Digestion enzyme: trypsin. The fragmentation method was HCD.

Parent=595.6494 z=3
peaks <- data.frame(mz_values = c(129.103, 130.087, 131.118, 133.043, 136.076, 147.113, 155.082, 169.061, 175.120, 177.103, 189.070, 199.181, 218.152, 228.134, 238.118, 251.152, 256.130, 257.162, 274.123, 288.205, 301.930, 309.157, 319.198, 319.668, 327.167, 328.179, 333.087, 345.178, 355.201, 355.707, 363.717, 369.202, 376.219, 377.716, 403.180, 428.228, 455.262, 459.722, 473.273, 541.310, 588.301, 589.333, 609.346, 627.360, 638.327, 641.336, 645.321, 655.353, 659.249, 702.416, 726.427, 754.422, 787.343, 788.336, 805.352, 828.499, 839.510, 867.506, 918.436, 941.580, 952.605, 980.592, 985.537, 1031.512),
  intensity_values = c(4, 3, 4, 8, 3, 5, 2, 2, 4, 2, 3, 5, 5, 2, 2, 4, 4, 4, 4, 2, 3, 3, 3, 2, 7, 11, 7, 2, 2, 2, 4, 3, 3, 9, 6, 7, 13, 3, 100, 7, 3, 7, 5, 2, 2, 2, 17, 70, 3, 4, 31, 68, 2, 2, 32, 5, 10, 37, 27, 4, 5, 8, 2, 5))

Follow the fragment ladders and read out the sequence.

The neutral mass calculated from the precursor m/z 595.6494 and charge 3+ is 1783.926 Da.

y fragments, read from the C-terminus, starting with one water and one proton (19.018):
y1 147.113: +128.095 = K
y2 218.152: +71.039 = A
y3 319.198: +101.046 = T
y4 376.219: +57.021 = G
y5 473.273: +97.054 = P
y6 588.301: +115.028 = D
y7 645.321: +57.020 = G
y8 805.352: +160.031 = C(+57.02)
y9 918.436: +113.084 = L/I
y10 1031.512: +113.076 = L/I
From the last y ion up to MH+: 753.42 = unidentified residues

Reading from the N-terminal end, the b series starts at a proton (1.007):
b? 428.228: +427.221 = unidentified residues
b? 541.310: +113.082 = L/I
b? 655.353: +114.043 = N
b? 754.422: +99.069 = V
b? 867.506: +113.084 = L/I
b? 980.592: +113.086 = L/I

Combined: [gap 427.221]LNVLLC[Carbamidomethyl]GDPGTAK. These steps give only the mass of each gap. Read L as L or I.

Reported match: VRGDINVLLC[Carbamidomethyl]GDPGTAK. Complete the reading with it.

The gap of 427.221 is VRGD, calculated 427.218.
Peptide mass: 1783.925 Da (calculated).

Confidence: 99%
Matched peaks: {"y1-H2O": 129.10, "y1-NH3": 130.09, "imm(C(cam))": 133.04, "y1": 147.11, "PG internal": 155.08, "y2": 218.15, "y5-H2O²⁺": 228.13, "PGT-H2O internal": 238.12, "PGT internal": 256.13, "LC[Carbamidomethyl] internal": 274.12, "y3": 319.20, "b6-NH3²⁺": 319.67, "PGTA internal": 327.17, "b6²⁺": 328.18, "C[Carbamidomethyl]GD internal": 333.09, "b7-NH3²⁺": 369.20, "y4": 376.22, "b7²⁺": 377.72, "y8²⁺": 403.18, "b4": 428.23, "y5-H2O": 455.26, "y9²⁺": 459.72, "y5": 473.27, "b5": 541.31, "y6": 588.30, "a6": 627.36, "b6-NH3": 638.33, "y7": 645.32, "b6": 655.35, "a7": 726.43, "b7": 754.42, "y8-H2O": 787.34, "y8": 805.35, "a8": 839.51, "b8": 867.51, "y9": 918.44, "b9": 980.59, "y10": 1031.51}